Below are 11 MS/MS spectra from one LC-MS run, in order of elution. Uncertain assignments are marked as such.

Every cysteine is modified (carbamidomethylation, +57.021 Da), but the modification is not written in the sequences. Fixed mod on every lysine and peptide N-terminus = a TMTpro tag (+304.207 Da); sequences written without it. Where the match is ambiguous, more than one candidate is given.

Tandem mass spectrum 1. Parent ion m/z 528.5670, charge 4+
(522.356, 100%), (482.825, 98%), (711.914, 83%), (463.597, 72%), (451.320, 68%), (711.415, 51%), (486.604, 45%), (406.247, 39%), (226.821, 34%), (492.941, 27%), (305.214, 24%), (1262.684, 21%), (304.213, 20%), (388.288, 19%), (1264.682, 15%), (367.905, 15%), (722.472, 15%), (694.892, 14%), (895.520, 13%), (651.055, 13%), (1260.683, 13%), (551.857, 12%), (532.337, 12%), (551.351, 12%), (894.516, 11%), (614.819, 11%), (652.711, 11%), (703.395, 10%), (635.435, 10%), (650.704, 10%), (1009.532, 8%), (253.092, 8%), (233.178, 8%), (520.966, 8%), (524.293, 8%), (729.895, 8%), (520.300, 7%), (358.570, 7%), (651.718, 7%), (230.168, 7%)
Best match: NIKHDGDSLAK selected as M+1
Chance of being right: 99%
Ion assignments: internal-HD 253.092 | tag ion 305.214 | b4(3+) 367.905 | b5(3+) 406.247 | y1 451.320 | b7(3+) 463.597 | b3(2+) 482.825 | y2 522.356 | b2 532.337 | b4(2+) 551.351 | b4(2+)+i 551.857 | y3 635.435 | b7(2+) 694.892 | y4 722.472 | b8-17(2+) 729.895 | y6 894.516 | y6+i 895.520

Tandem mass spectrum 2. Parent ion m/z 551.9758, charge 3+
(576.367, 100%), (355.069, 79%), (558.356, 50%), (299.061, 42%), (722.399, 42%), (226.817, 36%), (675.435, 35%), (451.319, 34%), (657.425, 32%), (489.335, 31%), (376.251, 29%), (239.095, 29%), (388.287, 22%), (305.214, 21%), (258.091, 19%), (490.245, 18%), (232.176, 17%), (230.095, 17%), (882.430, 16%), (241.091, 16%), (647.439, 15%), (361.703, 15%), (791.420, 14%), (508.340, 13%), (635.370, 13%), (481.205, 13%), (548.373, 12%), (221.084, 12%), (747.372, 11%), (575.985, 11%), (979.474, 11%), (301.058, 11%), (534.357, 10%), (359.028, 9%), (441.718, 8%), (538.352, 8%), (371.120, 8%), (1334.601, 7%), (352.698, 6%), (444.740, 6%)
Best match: ALSVPCSD[Dehydrated]SK
Chance of being right: 80%
Runners-up: ALSVPCS[Dehydrated]DSK (confidence 10%)
Too few site-determining ions to place the modification firmly.
Ion assignments for the first candidate: internal-PC-28 230.095 | internal-PC 258.091 | tag ion 305.214 | y4-18(2+) 352.698 | y4(2+) 361.703 | b1 376.251 | y5(2+) 441.718 | y1 451.319 | b2 489.335 | y6(2+) 490.245 | y2 538.352 | a3 548.373 | b3-18 558.356 | b3 576.367 | y3 635.370 | a4 647.439 | b4-18 657.425 | b4 675.435 | y4 722.399 | y5 882.430 | y6 979.474

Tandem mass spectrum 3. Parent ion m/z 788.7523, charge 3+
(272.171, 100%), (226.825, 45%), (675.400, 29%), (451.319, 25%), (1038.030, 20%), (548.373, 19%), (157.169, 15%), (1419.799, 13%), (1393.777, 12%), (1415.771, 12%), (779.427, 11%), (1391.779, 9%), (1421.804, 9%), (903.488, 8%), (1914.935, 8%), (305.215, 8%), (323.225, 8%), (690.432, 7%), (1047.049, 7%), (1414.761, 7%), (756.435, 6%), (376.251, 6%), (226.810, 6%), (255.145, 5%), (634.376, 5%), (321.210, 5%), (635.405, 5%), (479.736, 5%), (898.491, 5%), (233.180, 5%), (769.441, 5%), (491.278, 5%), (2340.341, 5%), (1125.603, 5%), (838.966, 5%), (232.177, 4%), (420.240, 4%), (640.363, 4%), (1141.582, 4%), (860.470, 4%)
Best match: ATYCGTLSLQ[Deamidated]AADASPK selected as M+1
Chance of being right: 60%
Ion assignments: tag ion 305.215 | b1 376.251 | y1 451.319 | y2 548.373 | y3 635.405 | b3 640.363

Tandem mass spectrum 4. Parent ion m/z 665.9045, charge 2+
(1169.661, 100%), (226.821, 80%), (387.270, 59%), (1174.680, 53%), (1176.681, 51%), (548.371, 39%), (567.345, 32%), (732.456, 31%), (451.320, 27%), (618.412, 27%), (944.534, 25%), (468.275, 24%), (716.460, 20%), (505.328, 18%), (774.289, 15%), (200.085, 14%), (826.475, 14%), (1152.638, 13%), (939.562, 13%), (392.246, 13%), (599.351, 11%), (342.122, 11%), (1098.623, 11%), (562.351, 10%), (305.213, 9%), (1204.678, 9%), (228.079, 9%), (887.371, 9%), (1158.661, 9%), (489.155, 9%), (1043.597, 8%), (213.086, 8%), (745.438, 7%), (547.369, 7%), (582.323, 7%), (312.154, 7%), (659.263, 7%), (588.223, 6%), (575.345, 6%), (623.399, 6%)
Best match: SIINPDVIR
Chance of being right: 99%
Ion assignments: tag ion 305.213 | internal-PDV 312.154 | y3 387.270 | b1 392.246 | b2 505.328 | y5-17 582.323 | y5 599.351 | b3 618.412 | b4 732.456 | y7 826.475 | y8 939.562 | b6 944.534 | b7 1043.597

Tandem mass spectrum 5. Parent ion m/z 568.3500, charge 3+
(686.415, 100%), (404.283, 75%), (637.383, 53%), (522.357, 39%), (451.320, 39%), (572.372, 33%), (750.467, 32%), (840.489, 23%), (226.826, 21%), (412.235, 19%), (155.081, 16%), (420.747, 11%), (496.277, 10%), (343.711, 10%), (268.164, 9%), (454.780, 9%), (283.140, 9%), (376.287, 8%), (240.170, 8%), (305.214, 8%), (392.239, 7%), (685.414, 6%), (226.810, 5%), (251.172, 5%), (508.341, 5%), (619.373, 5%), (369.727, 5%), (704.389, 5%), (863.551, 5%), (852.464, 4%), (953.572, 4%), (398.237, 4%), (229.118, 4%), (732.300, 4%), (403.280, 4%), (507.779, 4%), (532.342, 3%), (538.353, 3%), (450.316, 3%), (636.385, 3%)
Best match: VPANPGILN[Deamidated]AK
Chance of being right: 99%
Ion assignments: internal-PG 155.081 | internal-LN[Deamidated] 229.118 | internal-PGI 268.164 | internal-PAN 283.140 | tag ion 305.214 | a1 376.287 | b1 404.283 | y1 451.320 | internal-PGILN[Deamidated] 496.277 | y2 522.357 | b3 572.372 | y3-18 619.373 | y3 637.383 | b4 686.415 | y4 750.467 | b6 840.489 | y5 863.551 | b7 953.572

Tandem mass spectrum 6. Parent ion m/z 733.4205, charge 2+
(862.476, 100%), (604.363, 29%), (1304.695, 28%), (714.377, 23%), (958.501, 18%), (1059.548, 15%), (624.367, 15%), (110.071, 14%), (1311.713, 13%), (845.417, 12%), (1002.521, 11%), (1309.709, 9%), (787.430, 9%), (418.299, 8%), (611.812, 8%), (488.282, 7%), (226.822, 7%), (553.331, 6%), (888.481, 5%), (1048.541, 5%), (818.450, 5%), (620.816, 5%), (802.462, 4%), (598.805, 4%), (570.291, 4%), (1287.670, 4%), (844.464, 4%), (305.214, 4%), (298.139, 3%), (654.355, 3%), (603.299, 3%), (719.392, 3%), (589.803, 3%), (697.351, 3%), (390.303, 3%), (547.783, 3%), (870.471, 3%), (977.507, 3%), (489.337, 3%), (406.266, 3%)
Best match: LADPTFQLTR
Chance of being right: 65%
Ion assignments: tag ion 305.214 | a1 390.303 | b1 418.299 | b2 489.337 | b3 604.363 | b5 802.462 | y7-18 844.464 | y7 862.476 | y8 977.507 | y9 1048.541

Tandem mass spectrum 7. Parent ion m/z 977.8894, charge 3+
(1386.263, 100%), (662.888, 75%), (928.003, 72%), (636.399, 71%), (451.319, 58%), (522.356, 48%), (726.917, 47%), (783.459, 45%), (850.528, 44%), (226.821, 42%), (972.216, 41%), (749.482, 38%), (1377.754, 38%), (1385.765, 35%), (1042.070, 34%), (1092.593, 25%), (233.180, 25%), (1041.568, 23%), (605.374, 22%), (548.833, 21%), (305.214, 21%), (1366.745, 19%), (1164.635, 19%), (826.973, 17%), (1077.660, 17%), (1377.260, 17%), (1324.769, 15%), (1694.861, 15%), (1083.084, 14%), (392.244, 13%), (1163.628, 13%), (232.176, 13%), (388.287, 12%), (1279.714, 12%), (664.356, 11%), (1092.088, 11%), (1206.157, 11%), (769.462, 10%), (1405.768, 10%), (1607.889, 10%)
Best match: SSNAKIDQLSSDVQTLNAK
Chance of being right: 99%
Ion assignments: tag ion 305.214 | b1 392.244 | y1 451.319 | y2 522.356 | b5(2+) 548.833 | b6(2+) 605.374 | y3 636.399 | b7(2+) 662.888 | b4 664.356 | b8(2+) 726.917 | y4 749.482 | b9(2+) 783.459 | b10(2+) 826.973 | y5 850.528 | b12(2+) 928.003 | precursor-17(3+) 972.216 | b14(2+) 1041.568 | b14(2+)+i 1042.070 | y7 1077.660 | b15-18(2+) 1083.084 | b15(2+) 1092.088 | b15(2+)+i 1092.593 | y9 1279.714 | b7 1324.769 | y10 1366.745 | y12 1607.889

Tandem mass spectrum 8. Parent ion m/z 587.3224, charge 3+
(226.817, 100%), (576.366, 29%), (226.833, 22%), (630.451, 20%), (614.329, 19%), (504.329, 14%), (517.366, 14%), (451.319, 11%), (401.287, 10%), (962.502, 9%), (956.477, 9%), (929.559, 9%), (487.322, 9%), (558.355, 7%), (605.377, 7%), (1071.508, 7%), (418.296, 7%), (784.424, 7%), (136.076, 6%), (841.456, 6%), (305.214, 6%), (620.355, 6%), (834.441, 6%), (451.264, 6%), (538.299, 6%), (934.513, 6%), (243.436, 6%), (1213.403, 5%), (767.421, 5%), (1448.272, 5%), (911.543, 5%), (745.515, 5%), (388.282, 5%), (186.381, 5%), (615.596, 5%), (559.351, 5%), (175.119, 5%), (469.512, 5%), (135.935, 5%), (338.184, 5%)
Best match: LSALDN[Deamidated]GGIYLYR
Chance of being right: 90%
Ion assignments: imm Y 136.076 | y1 175.119 | tag ion 305.214 | y2 338.184 | b1 418.296 | y3 451.264 | b2-18 487.322 | b3-18 558.355 | b3 576.366 | y4 614.329 | y6 784.424 | y7 841.456 | y8 956.477 | y9 1071.508

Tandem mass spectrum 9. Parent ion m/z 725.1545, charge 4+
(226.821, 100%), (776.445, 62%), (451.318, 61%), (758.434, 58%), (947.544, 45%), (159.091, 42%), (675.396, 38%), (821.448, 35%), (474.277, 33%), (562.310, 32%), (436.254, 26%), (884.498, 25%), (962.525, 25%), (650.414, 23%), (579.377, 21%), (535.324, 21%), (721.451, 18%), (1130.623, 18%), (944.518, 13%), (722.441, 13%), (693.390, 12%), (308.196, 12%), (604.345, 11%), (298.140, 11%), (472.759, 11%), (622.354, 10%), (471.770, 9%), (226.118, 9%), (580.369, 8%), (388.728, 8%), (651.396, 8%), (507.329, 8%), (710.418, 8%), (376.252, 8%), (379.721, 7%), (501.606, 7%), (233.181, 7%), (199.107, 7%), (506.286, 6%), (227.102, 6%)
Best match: AGEITWPAPPIQVSAQPQ[Deamidated]AAQK
Chance of being right: 95%
Ion assignments: imm W 159.091 | internal-PQ[Deamidated]-28 199.107 | internal-QP 226.118 | internal-PQ[Deamidated] 227.102 | internal-PQ[Deamidated]A 298.140 | internal-PPI 308.196 | b1 376.252 | internal-PPIQ 436.254 | y1 451.318 | y6(2+) 474.277 | internal-PPIQV 535.324 | b3 562.310 | y2 579.377 | internal-PAPPIQ 604.345 | internal-PPIQVS 622.354 | y3 650.414 | b4 675.396 | y4 721.451 | b5-18 758.434 | b5 776.445 | y14(2+) 884.498 | b6-18 944.518 | y6 947.544 | b6 962.525 | b8 1130.623

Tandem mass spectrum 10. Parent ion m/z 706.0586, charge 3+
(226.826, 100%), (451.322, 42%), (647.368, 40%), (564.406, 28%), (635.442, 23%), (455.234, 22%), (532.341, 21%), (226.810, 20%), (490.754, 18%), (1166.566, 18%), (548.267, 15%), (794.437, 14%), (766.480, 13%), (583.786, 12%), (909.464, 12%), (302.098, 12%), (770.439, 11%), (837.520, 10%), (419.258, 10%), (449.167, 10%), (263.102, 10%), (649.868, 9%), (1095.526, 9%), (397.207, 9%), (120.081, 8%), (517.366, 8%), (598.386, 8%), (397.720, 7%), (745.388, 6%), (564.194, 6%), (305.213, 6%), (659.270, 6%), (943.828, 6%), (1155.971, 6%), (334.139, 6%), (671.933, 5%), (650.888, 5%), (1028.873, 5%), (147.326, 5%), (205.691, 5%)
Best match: NIDFDADALAMALK
Chance of being right: 99%
Ion assignments: imm F 120.081 | internal-DF 263.102 | internal-DAD 302.098 | tag ion 305.213 | internal-FDA 334.139 | b1 419.258 | internal-DFDA 449.167 | y1 451.322 | b2 532.341 | y2 564.406 | y3 635.442 | b3 647.368 | y4 766.480 | b4 794.437 | y5 837.520 | b5 909.464 | b7 1095.526 | b8 1166.566

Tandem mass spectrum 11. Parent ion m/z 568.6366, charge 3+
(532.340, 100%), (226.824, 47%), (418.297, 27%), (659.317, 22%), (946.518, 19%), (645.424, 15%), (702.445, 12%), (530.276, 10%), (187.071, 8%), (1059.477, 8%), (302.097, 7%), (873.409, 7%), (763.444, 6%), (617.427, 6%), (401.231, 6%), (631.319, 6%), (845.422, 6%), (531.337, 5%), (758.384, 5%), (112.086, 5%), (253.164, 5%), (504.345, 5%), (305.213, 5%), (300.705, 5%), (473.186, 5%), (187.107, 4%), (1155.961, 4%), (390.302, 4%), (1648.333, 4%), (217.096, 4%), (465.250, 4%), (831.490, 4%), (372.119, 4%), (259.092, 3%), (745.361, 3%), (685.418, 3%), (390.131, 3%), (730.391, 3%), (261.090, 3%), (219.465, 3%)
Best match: no peptide assigned

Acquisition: Digestion enzyme: trypsin. Analysis was carried out on Orbitrap Fusion Lumos.